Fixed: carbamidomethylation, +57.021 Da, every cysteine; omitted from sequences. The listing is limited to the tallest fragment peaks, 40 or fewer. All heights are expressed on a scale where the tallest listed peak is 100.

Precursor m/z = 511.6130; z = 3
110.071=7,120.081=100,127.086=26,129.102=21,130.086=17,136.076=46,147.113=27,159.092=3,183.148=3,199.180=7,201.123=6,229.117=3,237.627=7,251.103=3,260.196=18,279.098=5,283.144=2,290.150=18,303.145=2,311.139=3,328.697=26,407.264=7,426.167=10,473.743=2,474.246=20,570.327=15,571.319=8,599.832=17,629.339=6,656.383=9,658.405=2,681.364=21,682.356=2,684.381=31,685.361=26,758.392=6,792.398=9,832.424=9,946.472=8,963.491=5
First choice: (carb)-KYRPLFDYFLK
Confidence in the match: 0.99
Next best: none found
Formula: C76H109N17O17 | Monoisotopic mass: 1531.8187 Da | Precursor mass error: -1.0 ppm | Matched intensity: 69% | Bond coverage: 7 of 10 | Protein: Isoleucine--tRNA ligase, cytoplasmic (IARS1, P41252) | Position in protein: 288-298 | Species: Homo sapiens
Peak identities: F immonium = 120.081, y1-H2O = 129.102, y1-NH3 = 130.086, Y immonium = 136.076, y1 = 147.113, b3-NH3++ = 237.627, internal DY-CO = 251.103, y2 = 260.196, internal DY = 279.098, internal YF-CO = 283.144, internal YF = 311.139, y3 = 407.264, internal FDY = 426.167, b7-NH3++ = 473.743, b3-NH3 = 474.246, y4 = 570.327, y9++ = 599.832, y10++ = 681.364, b5-NH3 = 684.381, y6 = 832.424, b7-NH3 = 946.472

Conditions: The sample was obtained from Homo sapiens. Sample details: strain: LoVo. Protease used: trypsin. The fragments were produced by HCD.